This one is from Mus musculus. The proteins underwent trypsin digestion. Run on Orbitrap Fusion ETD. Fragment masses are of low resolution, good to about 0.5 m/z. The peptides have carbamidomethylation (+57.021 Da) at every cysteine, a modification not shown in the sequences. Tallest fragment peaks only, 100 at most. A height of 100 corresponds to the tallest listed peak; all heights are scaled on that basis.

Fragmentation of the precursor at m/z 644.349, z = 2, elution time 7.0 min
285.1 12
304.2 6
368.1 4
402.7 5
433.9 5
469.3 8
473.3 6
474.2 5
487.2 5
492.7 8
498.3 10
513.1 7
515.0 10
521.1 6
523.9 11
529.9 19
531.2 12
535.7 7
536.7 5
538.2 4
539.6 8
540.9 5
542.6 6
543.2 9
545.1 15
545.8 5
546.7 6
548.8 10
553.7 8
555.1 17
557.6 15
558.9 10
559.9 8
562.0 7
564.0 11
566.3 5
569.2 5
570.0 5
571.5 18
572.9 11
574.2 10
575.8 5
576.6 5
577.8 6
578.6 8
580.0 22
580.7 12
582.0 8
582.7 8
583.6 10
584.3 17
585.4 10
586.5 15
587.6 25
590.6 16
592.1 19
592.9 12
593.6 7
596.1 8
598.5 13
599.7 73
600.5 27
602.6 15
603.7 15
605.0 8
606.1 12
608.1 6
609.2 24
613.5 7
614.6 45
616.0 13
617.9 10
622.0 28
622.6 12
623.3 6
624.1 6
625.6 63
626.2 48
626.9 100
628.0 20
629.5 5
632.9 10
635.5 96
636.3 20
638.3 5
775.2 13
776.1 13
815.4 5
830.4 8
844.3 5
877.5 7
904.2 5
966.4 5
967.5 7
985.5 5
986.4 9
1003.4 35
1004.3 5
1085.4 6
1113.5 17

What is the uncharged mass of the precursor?
1286.683 Da = 2 × (m/z − 1.00728).

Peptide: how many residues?
10 residues in total.

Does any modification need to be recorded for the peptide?
Nope.

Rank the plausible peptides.
KRVETSQHFR
How sure: 99%
Competing matches: nothing close

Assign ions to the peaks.
mz,ion
1003.4,y8
285.1,b2 +KR
614.6,b5 +VET
1113.5,b9
304.2,y2-H2O
985.5,y8-H2O
635.5,prec-H2O 2+
1004.3,y8 isotope

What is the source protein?
Lamina-associated polypeptide 2, isoforms beta/delta/epsilon/gamma (Tmpo, Q61029), residues 259 to 268.